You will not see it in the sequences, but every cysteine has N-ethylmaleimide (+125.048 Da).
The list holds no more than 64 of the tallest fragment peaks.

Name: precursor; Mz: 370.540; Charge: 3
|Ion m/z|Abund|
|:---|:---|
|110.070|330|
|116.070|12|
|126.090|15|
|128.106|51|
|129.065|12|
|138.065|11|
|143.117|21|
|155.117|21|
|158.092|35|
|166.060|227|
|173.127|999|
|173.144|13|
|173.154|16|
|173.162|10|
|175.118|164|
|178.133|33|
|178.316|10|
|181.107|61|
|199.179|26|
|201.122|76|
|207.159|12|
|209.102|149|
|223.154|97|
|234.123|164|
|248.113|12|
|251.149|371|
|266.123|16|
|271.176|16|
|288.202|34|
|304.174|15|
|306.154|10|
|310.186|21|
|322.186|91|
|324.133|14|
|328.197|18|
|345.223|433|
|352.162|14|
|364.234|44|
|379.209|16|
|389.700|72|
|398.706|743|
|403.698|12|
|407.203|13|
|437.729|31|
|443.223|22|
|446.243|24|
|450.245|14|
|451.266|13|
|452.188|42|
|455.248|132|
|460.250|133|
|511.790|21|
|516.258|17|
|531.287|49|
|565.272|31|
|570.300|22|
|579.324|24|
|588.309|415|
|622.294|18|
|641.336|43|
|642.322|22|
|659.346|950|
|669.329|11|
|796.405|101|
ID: SLIHAGADGLR (very strong)
Mods: none
Calculated mass: 1108.5989 Da
Cleavage: one end was not made by the enzyme
Assignments: 173.127 is a2, 659.346 is y7, 398.706 is y8(2+), 345.223 is y3, 588.309 is y6, 251.149 is int(IH), 110.070 is immonium H, 175.118 is y1, 209.102 is int(HA), 460.250 is y4, 455.248 is y9(2+), 796.405 is y8, 223.154 is int(IH-28), 322.186 is int(IHA), 201.122 is b2, 389.700 is y8-18(2+), 181.107 is int(HA-28), 531.287 is y5, 364.234 is int(LIH), 641.336 is y7-18, 158.092 is y1-17, 288.202 is y2, 579.324 is b6, 446.243 is y9-18(2+), 443.223 is y4-17, 570.300 is y6-18, 642.322 is y7-17, 511.790 is y10(2+), 328.197 is y3-17, 266.123 is int(HAG), 379.209 is int(IHAG), 271.176 is y2-17, 451.266 is b4, 129.065 is int(AG)

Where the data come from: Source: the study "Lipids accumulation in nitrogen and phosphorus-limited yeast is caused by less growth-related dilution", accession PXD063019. The study covers Yarrowia lipolytica and Rhodotorula toruloides. Experimental condition: strain: IFO0880; material: cells; method: label-free data-dependent acquisition, Orbitrap Fusion Lumos. The protease here was trypsin. Fragmentation type: HCD.